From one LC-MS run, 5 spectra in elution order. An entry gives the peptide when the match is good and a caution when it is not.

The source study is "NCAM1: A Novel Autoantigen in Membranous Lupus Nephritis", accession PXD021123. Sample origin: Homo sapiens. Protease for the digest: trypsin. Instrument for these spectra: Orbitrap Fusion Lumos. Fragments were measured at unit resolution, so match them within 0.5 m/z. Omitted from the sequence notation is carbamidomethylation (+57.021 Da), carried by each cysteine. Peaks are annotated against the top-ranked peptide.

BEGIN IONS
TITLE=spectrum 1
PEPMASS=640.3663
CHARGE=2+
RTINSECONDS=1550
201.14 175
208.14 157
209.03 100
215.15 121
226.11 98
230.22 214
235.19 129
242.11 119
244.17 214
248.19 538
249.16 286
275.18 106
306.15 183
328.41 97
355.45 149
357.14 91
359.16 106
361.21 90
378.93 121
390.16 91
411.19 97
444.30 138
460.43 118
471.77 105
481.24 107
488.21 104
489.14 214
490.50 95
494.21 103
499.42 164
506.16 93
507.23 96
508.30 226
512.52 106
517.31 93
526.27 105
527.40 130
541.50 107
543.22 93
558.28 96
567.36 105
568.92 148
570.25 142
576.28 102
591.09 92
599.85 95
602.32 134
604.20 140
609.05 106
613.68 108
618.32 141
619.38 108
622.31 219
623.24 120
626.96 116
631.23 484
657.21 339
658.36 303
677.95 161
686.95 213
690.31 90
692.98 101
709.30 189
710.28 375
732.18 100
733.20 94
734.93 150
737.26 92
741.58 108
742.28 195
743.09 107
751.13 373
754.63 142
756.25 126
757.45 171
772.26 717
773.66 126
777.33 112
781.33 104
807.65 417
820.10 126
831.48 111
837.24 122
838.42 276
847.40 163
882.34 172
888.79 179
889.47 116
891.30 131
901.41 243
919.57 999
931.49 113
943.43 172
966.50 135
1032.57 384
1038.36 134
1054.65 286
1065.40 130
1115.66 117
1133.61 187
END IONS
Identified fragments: 248.19 = y2; 361.21 = y3; 508.30 = y4; 710.28 = y6; 781.33 = y7; 882.34 = y8; 499.42 = b5; 570.25 = b6; 657.21 = b7; 772.26 = b8; 919.57 = b9; 1032.57 = b10; 1133.61 = b11; 481.24 = b5-18; 901.41 = b9-18; 1115.66 = b11-18; 631.23 = prec-18^2
Shortlist:
1. AALK[+14.0157]TASDFITK, probability 85%
Chemical formula: C58H98N14O18 | Calculated mass: 1278.7184 Da | Order not shown by the fragments: A1-K4

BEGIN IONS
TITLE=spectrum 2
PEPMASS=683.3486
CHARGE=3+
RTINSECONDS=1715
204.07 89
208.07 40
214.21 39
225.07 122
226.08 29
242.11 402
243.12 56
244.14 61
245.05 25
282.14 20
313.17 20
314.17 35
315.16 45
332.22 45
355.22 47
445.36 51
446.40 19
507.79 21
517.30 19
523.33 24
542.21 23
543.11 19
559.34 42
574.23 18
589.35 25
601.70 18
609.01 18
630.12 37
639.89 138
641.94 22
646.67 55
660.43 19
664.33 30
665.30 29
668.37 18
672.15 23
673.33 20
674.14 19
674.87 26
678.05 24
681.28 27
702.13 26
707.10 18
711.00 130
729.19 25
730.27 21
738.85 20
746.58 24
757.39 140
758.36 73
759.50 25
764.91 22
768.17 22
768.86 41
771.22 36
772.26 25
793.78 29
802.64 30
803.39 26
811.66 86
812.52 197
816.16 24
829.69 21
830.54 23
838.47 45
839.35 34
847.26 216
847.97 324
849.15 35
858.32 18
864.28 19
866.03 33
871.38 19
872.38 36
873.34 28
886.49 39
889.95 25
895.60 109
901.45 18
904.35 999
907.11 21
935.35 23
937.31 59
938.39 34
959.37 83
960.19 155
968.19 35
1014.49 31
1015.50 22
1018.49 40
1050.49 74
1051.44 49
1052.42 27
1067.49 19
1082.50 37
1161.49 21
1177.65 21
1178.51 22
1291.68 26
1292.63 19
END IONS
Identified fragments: nothing assigned
Shortlist: not identified

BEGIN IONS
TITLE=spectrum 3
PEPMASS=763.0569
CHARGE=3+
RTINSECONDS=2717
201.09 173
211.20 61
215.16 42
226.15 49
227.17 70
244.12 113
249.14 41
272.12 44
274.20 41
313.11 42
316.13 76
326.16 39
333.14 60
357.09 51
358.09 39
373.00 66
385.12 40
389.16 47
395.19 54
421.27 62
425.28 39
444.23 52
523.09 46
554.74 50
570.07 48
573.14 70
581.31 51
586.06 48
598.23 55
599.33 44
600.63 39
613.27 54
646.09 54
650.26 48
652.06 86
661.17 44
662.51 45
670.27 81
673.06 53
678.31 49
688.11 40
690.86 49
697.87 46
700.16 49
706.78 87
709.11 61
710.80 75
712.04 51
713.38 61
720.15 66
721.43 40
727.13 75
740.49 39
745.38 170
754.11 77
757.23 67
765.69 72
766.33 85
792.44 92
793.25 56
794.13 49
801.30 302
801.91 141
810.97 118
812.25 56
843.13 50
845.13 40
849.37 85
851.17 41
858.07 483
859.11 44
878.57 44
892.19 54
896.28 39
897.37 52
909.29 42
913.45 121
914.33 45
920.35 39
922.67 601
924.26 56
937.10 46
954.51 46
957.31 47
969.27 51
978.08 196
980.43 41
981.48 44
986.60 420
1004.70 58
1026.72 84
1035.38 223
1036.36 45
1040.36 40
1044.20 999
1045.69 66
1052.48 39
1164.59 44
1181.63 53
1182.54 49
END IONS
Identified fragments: nothing assigned
Shortlist: unknown

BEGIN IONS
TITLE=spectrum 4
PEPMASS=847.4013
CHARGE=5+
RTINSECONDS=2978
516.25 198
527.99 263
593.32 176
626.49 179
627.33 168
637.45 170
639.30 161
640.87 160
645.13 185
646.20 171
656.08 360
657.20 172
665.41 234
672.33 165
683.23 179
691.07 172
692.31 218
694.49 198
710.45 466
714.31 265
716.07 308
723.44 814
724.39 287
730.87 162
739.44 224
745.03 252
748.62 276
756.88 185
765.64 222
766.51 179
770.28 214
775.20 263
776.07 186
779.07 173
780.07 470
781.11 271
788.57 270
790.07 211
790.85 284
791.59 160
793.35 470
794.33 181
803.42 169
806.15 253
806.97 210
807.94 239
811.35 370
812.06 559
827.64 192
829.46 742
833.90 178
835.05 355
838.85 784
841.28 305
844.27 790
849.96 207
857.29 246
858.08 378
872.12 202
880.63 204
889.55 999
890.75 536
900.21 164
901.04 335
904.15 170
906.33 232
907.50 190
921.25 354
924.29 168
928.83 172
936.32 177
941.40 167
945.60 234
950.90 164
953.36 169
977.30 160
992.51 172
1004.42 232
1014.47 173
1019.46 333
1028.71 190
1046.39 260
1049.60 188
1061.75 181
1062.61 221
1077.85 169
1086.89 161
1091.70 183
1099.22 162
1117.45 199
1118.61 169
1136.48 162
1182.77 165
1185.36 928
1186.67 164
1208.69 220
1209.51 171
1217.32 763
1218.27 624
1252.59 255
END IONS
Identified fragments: 516.25 = y4; 921.25 = y7; 889.55 = y15^2; 1217.32 = y22^2; 812.06 = y22^3; 683.23 = b6; 723.44 = b14^2; 780.07 = b15^2
Shortlist:
1. TPFVTHPGYDTGN[+0.9840]GIQLPGTSGQQPSVGQQM[+15.9949]IFEEHGFR selected as M+1, probability 70%

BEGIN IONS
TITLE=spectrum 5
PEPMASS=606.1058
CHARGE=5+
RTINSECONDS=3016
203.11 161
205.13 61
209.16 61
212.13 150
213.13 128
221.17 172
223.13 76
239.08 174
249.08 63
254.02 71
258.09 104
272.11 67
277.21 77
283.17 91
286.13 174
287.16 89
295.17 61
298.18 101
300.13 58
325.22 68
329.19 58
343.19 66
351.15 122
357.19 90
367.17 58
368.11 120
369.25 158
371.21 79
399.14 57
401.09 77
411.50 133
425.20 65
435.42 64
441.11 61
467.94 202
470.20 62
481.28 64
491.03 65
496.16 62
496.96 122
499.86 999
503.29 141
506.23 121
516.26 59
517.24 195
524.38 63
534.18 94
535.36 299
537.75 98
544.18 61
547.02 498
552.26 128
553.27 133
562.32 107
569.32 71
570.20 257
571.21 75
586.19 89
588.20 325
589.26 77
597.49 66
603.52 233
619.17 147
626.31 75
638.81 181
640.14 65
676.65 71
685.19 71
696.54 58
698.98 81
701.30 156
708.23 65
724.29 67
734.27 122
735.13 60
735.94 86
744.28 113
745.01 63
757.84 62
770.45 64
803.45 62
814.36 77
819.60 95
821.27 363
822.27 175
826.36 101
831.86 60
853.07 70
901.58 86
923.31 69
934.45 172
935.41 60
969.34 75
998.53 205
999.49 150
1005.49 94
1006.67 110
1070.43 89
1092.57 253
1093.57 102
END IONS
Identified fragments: nothing assigned
Shortlist: none found